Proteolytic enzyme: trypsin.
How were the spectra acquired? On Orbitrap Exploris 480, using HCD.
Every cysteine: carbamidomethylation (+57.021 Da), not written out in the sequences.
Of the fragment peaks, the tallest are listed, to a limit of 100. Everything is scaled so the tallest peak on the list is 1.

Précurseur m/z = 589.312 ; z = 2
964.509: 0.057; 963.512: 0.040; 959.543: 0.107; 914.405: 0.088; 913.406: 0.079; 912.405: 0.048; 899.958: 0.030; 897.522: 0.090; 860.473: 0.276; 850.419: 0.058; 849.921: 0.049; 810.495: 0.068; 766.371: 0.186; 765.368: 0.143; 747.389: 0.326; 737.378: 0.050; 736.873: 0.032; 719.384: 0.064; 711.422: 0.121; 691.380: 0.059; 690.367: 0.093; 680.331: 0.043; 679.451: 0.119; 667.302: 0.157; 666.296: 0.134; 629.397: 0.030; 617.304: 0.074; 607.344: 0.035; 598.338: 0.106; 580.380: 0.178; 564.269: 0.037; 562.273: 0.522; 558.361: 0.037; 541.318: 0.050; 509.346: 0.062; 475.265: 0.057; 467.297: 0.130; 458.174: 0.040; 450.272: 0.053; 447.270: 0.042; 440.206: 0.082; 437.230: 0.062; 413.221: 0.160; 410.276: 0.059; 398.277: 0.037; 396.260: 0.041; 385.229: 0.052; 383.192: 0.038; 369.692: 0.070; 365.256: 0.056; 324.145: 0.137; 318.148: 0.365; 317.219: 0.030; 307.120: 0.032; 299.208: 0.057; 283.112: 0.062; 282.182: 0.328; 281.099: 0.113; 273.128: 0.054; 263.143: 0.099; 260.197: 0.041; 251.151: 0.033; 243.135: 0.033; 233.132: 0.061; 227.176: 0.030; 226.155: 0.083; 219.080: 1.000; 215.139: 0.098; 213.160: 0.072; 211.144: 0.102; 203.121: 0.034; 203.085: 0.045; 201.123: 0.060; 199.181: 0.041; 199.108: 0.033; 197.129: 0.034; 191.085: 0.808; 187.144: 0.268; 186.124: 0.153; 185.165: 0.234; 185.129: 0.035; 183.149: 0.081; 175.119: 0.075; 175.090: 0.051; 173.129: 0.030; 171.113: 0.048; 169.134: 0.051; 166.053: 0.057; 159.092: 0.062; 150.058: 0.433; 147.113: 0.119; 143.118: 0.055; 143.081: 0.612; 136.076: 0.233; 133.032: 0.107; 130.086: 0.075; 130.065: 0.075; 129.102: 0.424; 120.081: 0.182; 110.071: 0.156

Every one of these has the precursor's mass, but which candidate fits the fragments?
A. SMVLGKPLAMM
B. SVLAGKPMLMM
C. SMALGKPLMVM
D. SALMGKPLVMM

A
Matched b and y ions: 10 for A, 3 for B, 3 for C and 3 for D.

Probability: 99%
Ion assignments: b2 (219.08), a2 (191.09), y5 (562.27), y1 (150.06), b3 (318.15), int PLA (282.18), y7 (747.39), y8 (860.47), b4-H2O (413.22), y2 (281.10), y9 (959.54), b6-H2O (598.34), y6 (690.37), b9 (897.52), int KPLA (410.28), int LGK (299.21), int LGKP (396.26), int VLGK (398.28)